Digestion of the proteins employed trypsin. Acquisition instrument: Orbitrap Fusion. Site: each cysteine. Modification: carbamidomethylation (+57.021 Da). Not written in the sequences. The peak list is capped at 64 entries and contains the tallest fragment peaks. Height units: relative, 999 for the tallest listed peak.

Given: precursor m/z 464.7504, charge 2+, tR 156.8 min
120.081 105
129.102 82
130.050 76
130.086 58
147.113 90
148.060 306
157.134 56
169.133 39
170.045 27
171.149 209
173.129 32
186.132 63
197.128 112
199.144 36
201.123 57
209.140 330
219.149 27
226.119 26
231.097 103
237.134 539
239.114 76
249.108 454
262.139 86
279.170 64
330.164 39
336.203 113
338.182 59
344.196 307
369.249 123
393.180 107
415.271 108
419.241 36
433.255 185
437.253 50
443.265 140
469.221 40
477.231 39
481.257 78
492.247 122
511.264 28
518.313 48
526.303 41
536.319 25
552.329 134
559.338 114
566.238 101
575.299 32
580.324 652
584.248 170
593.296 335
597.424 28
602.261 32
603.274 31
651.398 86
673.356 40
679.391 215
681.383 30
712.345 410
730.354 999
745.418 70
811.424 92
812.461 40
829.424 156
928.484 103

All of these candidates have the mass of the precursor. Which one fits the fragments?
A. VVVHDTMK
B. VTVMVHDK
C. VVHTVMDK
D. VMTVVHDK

Answer: C

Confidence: firm
Identified fragments: y6 730.354, y6-18 712.345, y5 593.296, a2 171.149, y7 829.424, y4 492.247, b3 336.203, y3 393.180, y1 147.113, y2 262.139, y1-18 129.102, int VHT 338.182, y1-17 130.086, b4 437.253, b5-18 518.313, int HTVM 469.221, b2 199.144, b4-18 419.241, b5 536.319